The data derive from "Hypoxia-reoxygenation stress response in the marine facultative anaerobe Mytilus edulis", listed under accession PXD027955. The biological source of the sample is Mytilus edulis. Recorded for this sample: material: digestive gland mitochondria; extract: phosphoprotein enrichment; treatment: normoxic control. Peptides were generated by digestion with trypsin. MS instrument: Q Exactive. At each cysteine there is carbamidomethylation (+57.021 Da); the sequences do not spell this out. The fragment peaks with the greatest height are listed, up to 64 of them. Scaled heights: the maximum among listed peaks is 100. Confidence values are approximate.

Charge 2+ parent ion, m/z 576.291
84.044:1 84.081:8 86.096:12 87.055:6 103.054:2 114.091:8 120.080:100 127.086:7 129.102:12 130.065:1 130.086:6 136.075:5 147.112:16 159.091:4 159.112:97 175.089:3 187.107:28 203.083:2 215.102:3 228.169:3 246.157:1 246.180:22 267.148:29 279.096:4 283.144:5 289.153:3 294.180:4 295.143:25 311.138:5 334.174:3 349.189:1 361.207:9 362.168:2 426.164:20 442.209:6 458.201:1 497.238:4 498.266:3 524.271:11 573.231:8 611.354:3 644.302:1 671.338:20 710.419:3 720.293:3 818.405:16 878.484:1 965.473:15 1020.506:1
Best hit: SVFFFYDVK (prob. 99%)
Matched intensity: 86%
Bond coverage: 7 of 8
Order taken from the database: S1-V2
Fragment assignments:
- imm K-NH3, 84.081
- imm F, 120.080
- y1-H2O, 129.102
- y1-NH3, 130.086
- imm Y, 136.075
- y1, 147.112
- a2, 159.112
- b2, 187.107
- int. DV, 215.102
- y2-H2O, 228.169
- y2, 246.180
- int. FF-CO, 267.148
- int. YD, 279.096
- int. FY-CO, 283.144
- int. FF, 295.143
- int. FY, 311.138
- b3, 334.174
- y3, 361.207
- int. FYD, 426.164
- int. FFF, 442.209
- y4, 524.271
- int. FFYD, 573.231
- y5, 671.338
- y6, 818.405
- y7, 965.473